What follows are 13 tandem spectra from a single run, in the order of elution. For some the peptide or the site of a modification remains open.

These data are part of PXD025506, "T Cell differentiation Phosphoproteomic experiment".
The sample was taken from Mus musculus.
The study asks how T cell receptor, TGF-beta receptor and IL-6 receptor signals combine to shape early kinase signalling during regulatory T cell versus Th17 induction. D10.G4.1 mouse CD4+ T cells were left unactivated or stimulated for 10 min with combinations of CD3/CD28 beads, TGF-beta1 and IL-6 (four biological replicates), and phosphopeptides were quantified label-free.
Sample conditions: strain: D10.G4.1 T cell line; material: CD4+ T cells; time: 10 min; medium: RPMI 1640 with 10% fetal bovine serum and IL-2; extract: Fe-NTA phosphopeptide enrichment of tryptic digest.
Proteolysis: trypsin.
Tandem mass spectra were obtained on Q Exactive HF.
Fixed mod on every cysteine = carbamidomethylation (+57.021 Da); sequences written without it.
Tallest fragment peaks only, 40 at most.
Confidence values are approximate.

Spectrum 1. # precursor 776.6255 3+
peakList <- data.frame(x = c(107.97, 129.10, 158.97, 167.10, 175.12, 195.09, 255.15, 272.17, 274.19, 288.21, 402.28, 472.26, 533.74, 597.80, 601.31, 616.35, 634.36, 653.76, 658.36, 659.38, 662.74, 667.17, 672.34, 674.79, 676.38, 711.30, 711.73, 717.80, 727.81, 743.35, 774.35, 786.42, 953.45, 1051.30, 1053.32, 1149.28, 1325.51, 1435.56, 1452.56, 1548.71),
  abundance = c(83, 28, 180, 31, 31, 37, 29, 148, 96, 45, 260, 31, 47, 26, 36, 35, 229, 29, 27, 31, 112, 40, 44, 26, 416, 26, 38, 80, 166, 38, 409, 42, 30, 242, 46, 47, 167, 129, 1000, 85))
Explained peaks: [(175.12, "y1"), (272.17, "y2"), (472.26, "y4"), (601.31, "y5"), (672.34, "y6"), (195.09, "b2"), (255.15, "y2-NH3"), (167.10, "a2")]
Proposed peptide: GHPS[Phospho]AGAEEEGGSDGS[Phospho]AAEAEPR, very low or GHPSAGAEEEGGS[Phospho]DGS[Phospho]AAEAEPR, very low or GHPS[Phospho]AGAEEEGGS[Phospho]DGSAAEAEPR, very low
Positional isomers that this scan does not fully resolve.
Protein match: Eukaryotic translation initiation factor 3 subunit B (Eif3b, Q8JZQ9)

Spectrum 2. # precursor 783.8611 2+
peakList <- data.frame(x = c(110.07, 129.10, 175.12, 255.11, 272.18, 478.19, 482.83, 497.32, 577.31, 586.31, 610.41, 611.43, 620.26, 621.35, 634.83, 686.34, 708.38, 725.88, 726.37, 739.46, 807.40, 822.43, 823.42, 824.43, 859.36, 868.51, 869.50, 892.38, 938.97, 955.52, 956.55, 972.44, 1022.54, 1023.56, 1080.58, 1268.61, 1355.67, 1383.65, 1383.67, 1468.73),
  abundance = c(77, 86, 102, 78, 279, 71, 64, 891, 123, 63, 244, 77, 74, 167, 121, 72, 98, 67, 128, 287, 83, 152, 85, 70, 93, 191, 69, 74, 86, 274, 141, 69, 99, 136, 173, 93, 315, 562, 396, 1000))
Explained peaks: [(175.12, "y1"), (272.18, "y2"), (497.32, "y4"), (610.41, "y5"), (739.46, "y6"), (868.51, "y7"), (955.52, "y8"), (577.31, "y10-H3PO4²⁺"), (1268.61, "y11-H3PO4"), (634.83, "y11-H3PO4²⁺"), (1355.67, "y12-H3PO4"), (972.44, "b9-H3PO4")]
Proposed peptide: ISDS[Phospho]ESEELPKPR, low or IS[Phospho]DSESEELPKPR, very low
Positional isomers that this scan does not fully resolve.
Protein match: Protein IWS1 homolog (Iws1, Q8C1D8)

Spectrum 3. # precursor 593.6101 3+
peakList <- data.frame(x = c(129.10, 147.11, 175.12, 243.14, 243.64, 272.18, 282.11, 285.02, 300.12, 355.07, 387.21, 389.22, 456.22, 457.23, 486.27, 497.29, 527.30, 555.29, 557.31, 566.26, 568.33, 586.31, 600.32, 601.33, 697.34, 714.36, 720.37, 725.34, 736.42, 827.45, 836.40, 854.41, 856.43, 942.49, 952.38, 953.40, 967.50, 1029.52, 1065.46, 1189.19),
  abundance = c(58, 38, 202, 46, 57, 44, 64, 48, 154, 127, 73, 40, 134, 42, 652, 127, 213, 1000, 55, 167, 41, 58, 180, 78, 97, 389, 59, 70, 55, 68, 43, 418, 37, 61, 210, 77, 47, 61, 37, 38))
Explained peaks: [(175.12, "y1"), (389.22, "y3"), (486.27, "y4"), (243.64, "y4²⁺"), (600.32, "y5"), (714.36, "y6"), (827.45, "y7"), (952.38, "b8"), (1065.46, "b9"), (697.34, "y6-NH3"), (456.22, "b4-H3PO4"), (555.29, "b5-H3PO4"), (854.41, "b8-H3PO4"), (967.50, "b9-H3PO4"), (300.12, "internal-PSD")]
Proposed peptide: RTES[Phospho]VPSDINNPVDR, fairly high
PTMs: phosphorylation on S4
Monoisotopic mass: 1777.7996 Da
Protein match: Kinase suppressor of Ras 1 (Ksr1, Q61097)
Residues whose order the peaks leave open: R1-D8, V13-D14

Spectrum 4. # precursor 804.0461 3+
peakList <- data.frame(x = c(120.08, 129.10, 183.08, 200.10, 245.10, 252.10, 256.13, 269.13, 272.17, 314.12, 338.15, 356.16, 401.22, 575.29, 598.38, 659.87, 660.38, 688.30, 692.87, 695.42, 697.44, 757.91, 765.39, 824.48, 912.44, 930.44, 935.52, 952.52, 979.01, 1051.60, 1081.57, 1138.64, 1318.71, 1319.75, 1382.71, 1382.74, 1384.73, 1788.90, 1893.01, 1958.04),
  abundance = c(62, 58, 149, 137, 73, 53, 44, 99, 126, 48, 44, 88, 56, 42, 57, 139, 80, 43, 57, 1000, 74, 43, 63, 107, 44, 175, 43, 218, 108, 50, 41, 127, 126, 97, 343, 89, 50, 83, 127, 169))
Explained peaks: [(272.17, "y2"), (598.38, "y5"), (695.42, "y6"), (824.48, "y7"), (952.52, "y8"), (1051.60, "y9"), (1138.64, "y10"), (1382.71, "y12"), (765.39, "y13²⁺"), (1788.90, "y16"), (979.01, "y18²⁺"), (200.10, "b2"), (183.08, "b2-NH3"), (269.13, "b3-H2O"), (356.16, "b4-H3PO4"), (930.44, "b10-H3PO4"), (256.13, "internal-PAS"), (688.30, "internal-PM[Oxidation]SVQE"), (120.08, "imm. F")]
Proposed peptide: AQSS[Phospho]PASATFPM[Oxidation]SVQEPPTKPR, medium or AQS[Phospho]SPASATFPM[Oxidation]SVQEPPTKPR, very low
Positional isomers that this scan does not fully resolve.
Protein match: Histone deacetylase 4 (Hdac4, Q6NZM9)

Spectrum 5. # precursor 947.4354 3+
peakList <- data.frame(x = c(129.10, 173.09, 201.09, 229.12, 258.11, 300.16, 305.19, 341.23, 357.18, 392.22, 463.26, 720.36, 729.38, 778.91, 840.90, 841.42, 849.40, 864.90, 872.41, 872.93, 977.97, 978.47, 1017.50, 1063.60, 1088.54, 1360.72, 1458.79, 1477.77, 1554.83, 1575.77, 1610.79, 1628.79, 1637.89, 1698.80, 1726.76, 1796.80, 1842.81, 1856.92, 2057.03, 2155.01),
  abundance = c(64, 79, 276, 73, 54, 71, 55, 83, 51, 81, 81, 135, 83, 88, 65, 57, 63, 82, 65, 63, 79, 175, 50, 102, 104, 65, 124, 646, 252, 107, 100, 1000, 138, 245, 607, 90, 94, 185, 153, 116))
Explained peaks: [(305.19, "y3"), (392.22, "y4"), (463.26, "y5"), (720.36, "y8"), (849.40, "y9"), (1726.76, "y17"), (2155.01, "y21"), (201.09, "b2"), (300.16, "b3"), (129.10, "y1-H2O"), (1017.50, "y11-H3PO4"), (1628.79, "y17-H3PO4"), (872.41, "y18-H3PO4²⁺"), (1856.92, "y19-H3PO4"), (2057.03, "y21-H3PO4"), (173.09, "a2")]
Proposed peptide: AEVEQETVLDPEGEKAS[Phospho]VEGAEASTGK, fairly high
PTMs: phosphorylation on S17
Monoisotopic mass: 2839.2648 Da
Protein match: Probable RNA-binding protein 19 (Rbm19, Q8R3C6)
Residues whose order the peaks leave open: A1-E2, E4-E6, T7-D10, P11-V18, G20-E22, T25-K27

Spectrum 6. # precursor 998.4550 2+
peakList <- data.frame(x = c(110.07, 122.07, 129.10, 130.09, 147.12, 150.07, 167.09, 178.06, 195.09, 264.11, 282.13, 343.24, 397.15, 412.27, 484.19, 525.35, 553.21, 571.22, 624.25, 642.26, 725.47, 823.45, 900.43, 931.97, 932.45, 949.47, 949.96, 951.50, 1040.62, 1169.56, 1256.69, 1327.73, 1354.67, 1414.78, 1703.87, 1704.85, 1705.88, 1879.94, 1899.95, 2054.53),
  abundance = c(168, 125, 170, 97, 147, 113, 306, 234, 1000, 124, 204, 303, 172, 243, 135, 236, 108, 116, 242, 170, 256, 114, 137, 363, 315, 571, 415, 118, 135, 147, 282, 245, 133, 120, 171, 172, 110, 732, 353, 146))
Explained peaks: [(147.12, "y1"), (343.24, "y3"), (823.45, "y7"), (1354.67, "y12"), (195.09, "b2"), (282.13, "b3"), (397.15, "b4"), (484.19, "b5"), (571.22, "b6"), (642.26, "b7"), (129.10, "y1-H2O"), (130.09, "y1-NH3"), (412.27, "y4-H3PO4"), (525.35, "y5-H3PO4"), (725.47, "y7-H3PO4"), (1040.62, "y10-H3PO4"), (1256.69, "y12-H3PO4"), (1327.73, "y13-H3PO4"), (1414.78, "y14-H3PO4"), (1703.87, "y17-H3PO4"), (264.11, "b3-H2O"), (553.21, "b6-H2O"), (624.25, "b7-H2O"), (167.09, "a2"), (949.47, "precursor-H3PO4²⁺"), (110.07, "imm. H")]
Proposed peptide: GHSDSSASESEVSLLS[Phospho]PVK, fairly high
PTMs: phosphorylation on S16
Monoisotopic mass: 1994.8834 Da
Protein match: Serine/threonine-protein phosphatase 4 regulatory subunit 2 (Ppp4r2, Q0VGB7)
Residues whose order the peaks leave open: G1-H2, S8-V12, S13-S16, P17-V18

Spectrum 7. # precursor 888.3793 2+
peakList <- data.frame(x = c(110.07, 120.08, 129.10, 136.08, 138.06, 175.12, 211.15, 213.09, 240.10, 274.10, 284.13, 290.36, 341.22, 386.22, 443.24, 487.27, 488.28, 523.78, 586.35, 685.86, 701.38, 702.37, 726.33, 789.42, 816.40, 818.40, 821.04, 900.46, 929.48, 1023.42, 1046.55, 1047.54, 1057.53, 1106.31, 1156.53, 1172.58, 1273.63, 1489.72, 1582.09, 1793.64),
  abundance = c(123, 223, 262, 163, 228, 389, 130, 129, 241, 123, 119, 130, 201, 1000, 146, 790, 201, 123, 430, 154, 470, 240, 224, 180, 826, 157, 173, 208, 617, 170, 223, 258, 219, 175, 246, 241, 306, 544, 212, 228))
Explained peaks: [(175.12, "y1"), (386.22, "y3"), (487.27, "y4"), (586.35, "y5"), (816.40, "y7"), (929.48, "y8"), (1057.53, "y9"), (1172.58, "y10"), (1273.63, "y11"), (1489.72, "y13-H3PO4"), (120.08, "imm. F")]
Proposed peptide: TSS[Phospho]FTDQLDDVTPNR, low or TS[Phospho]SFTDQLDDVTPNR, very low or T[Phospho]SSFTDQLDDVTPNR, very low
Positional isomers that this scan does not fully resolve.
Protein match: Golgin subfamily A member 4 (Golga4, Q91VW5)

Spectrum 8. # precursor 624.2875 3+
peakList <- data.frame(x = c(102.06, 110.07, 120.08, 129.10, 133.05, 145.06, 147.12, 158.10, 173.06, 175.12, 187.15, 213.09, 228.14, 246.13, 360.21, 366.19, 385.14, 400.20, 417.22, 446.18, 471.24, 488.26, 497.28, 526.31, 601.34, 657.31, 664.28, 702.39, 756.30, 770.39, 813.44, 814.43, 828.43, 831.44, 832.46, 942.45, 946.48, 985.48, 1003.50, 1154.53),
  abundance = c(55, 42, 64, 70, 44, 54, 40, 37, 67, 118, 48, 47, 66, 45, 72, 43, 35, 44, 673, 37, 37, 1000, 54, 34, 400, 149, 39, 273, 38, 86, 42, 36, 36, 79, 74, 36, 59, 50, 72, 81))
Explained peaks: [(175.12, "y1"), (417.22, "y4"), (488.26, "y5"), (601.34, "y6"), (702.39, "y7"), (831.44, "y8"), (158.10, "y1-NH3"), (985.48, "y10-H2O"), (657.31, "b6-H3PO4"), (770.39, "b7-H3PO4"), (102.06, "imm. E"), (133.05, "imm. C(cam)")]
Proposed peptide: VQSS[Phospho]LCLGDETLAGGQR, low or VQS[Phospho]SLCLGDETLAGGQR, low
Positional isomers that this scan does not fully resolve.
Protein match: Coiled-coil domain-containing protein 88B (Ccdc88b, Q4QRL3)

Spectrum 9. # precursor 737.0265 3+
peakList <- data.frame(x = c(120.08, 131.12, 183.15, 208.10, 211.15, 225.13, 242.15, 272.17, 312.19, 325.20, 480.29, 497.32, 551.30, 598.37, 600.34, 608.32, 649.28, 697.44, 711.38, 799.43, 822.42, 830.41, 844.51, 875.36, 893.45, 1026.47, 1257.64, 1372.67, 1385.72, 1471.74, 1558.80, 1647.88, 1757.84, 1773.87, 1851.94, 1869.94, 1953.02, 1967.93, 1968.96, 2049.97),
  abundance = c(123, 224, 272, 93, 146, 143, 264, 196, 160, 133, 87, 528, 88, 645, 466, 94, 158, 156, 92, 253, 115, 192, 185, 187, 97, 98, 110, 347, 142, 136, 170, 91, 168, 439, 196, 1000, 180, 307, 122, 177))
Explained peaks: [(272.17, "y2"), (497.32, "y4"), (598.37, "y5"), (697.44, "y6"), (844.51, "y7"), (1967.93, "y17"), (242.15, "b2"), (1257.64, "y11-H3PO4"), (1372.67, "y12-H3PO4"), (1471.74, "y13-H3PO4"), (830.41, "y15-H3PO4²⁺"), (1869.94, "y17-H3PO4"), (225.13, "b2-NH3"), (183.15, "internal-PL-CO"), (211.15, "internal-PL"), (312.19, "internal-PLT"), (120.08, "imm. F")]
Proposed peptide: LQPLTSVDS[Phospho]DNDFVTPKPR, fairly high or LQPLTS[Phospho]VDSDNDFVTPKPR, very low
Positional isomers that this scan does not fully resolve.
PTMs: phosphorylation on S9
Monoisotopic mass: 2208.0464 Da
Protein match: Condensin complex subunit 1 (Ncapd2, Q8K2Z4)
Residues whose order the peaks leave open: L1-Q2, P3-D12, P16-K17, P18-R19

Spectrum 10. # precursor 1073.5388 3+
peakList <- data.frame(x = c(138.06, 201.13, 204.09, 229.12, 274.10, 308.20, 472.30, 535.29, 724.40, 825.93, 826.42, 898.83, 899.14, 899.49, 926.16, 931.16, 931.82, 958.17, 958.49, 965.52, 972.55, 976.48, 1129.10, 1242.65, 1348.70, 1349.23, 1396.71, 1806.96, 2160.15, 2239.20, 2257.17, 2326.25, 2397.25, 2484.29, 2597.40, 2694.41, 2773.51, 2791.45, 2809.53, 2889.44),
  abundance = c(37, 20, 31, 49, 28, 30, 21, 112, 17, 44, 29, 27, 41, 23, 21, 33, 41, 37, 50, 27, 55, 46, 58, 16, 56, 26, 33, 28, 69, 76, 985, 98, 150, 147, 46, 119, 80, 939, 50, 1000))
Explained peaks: [(472.30, "y4"), (972.55, "y9"), (825.93, "y17²⁺"), (1806.96, "y18"), (2160.15, "y21"), (2257.17, "y22"), (1129.10, "y22²⁺"), (1396.71, "y27²⁺"), (2889.44, "y28"), (229.12, "b2"), (724.40, "b7"), (535.29, "y10-H2O²⁺"), (2239.20, "y22-H2O"), (2397.25, "y24-H3PO4"), (2484.29, "y25-H3PO4"), (1242.65, "y25-H3PO4²⁺"), (2597.40, "y26-H3PO4"), (2694.41, "y27-H3PO4"), (2791.45, "y28-H3PO4"), (201.13, "a2")]
Proposed peptide: VETPPLSAS[Phospho]PPQQRPPGPGTGDSAQTLPSLR, fairly high
PTMs: phosphorylation on S9
Monoisotopic mass: 3217.5769 Da
Protein match: TSC22 domain family protein 4 (Tsc22d4, Q9EQN3)
Residues whose order the peaks leave open: V1-E2, P5-S7, A8-S9, P11-Q13, P15-D22, S23-L27, P28-R31

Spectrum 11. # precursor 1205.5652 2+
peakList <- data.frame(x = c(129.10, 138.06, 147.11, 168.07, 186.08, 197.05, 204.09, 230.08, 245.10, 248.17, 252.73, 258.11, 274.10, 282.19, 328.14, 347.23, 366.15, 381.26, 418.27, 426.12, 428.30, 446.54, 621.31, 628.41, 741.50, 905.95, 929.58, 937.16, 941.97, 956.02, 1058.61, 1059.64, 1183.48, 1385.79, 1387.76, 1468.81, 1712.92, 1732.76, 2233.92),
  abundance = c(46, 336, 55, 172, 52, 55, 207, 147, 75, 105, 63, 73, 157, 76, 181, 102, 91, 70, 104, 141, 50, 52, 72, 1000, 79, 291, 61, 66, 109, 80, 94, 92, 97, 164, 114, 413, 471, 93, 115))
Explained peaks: [(147.11, "y1"), (248.17, "y2"), (347.23, "y3"), (418.27, "y4"), (628.41, "y6"), (741.50, "y7"), (929.58, "y9"), (1058.61, "y10"), (1385.79, "y13"), (905.95, "y16²⁺"), (230.08, "b2"), (129.10, "y1-H2O"), (1468.81, "y14-H3PO4"), (1712.92, "y16-H3PO4"), (258.11, "internal-GEA"), (282.19, "internal-PLA"), (381.26, "internal-PLAV"), (426.12, "internal-PM[Oxidation]T[Phospho]")]
Proposed peptide: DNLGEAPM[Oxidation]T[Phospho]PTEETSLPLAVTK, fairly high
PTMs: oxidation on M8 and phosphorylation on T9
Monoisotopic mass: 2409.1022 Da
Protein match: Neurobeachin-like protein 2 (Nbeal2, Q6ZQA0)
Residues whose order the peaks leave open: D1-N2, L3-A6, P7-T9, P10-E12, T14-S15, P17-L18

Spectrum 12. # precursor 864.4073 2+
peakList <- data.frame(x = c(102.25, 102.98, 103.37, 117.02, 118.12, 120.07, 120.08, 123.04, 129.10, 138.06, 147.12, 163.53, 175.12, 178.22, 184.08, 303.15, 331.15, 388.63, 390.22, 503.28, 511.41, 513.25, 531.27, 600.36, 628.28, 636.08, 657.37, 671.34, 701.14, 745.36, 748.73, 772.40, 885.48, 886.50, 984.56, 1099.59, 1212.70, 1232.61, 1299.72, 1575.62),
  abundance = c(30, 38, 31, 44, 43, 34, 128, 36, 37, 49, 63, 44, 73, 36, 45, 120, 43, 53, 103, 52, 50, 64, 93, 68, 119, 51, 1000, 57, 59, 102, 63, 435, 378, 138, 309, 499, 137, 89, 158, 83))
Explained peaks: [(175.12, "y1"), (390.22, "y3"), (600.36, "y5"), (657.37, "y6"), (772.40, "y7"), (885.48, "y8"), (984.56, "y9"), (1099.59, "y10"), (1299.72, "y12"), (184.08, "b3-H3PO4"), (331.15, "b4-H3PO4"), (531.27, "b6-H3PO4"), (745.36, "b8-H3PO4"), (120.08, "imm. F")]
Proposed peptide: GS[Phospho]GFSLDVIDGPISQR, fairly high
PTMs: phosphorylation on S2
Monoisotopic mass: 1726.7927 Da
Protein match: Signal-induced proliferation-associated 1-like protein 1 (Sipa1l1, Q8C0T5)
Residues whose order the peaks leave open: G1-F4, S5-L6, P12-I13, S14-Q15

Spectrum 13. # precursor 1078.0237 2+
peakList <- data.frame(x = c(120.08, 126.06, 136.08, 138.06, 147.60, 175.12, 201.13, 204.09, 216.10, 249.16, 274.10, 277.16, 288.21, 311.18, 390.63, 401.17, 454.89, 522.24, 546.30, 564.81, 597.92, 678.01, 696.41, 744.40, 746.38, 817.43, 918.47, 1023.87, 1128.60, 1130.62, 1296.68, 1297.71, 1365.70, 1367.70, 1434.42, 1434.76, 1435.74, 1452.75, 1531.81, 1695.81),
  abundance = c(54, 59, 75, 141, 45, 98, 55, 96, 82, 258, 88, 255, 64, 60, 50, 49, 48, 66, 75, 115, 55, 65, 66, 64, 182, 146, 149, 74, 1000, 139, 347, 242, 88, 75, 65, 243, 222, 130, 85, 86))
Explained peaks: [(175.12, "y1"), (288.21, "y2"), (546.30, "y4"), (746.38, "y6"), (918.47, "y8"), (1128.60, "y10"), (564.81, "y10²⁺"), (1296.68, "y12"), (277.16, "b2"), (1365.70, "y13-H3PO4"), (1452.75, "y14-H3PO4"), (249.16, "a2"), (201.13, "internal-LS"), (216.10, "internal-SQ"), (401.17, "internal-AAEE"), (136.08, "imm. Y")]
Proposed peptide: YLLSQSS[Phospho]PAPLTAAEEELR, fairly high
PTMs: phosphorylation on S7
Monoisotopic mass: 2154.0246 Da
Protein match: Twinfilin-1 (Twf1, Q91YR1)
Residues whose order the peaks leave open: Y1-L2, L3-S7, P8-A9, P10-L11, T12-A13, A14-E15